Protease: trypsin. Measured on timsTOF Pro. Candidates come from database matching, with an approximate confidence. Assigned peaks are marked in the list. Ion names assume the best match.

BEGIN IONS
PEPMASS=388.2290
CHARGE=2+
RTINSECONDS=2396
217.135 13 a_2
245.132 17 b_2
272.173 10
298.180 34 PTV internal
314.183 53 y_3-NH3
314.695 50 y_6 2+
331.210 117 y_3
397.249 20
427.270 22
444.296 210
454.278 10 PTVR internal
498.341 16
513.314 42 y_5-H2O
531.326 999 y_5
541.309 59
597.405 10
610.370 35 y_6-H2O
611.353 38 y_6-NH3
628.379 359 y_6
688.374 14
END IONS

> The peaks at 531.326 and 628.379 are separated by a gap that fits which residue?
Between the peaks lies a gap of 97.053, matching proline (P), for which the residue mass is 97.053.

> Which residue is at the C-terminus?
That is valine (V).

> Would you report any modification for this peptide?
No modifications to list.

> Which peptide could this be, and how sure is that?
1. FPTVRGV - 95%

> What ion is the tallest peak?
The peak at m/z 531.326 is y_5: the last 5 residues (TVRGV), charge 1+.

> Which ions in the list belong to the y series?
y3, y5 and y6.

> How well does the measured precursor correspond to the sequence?
Referenced to the computed m/z of 388.2267, the error is +6.0 ppm.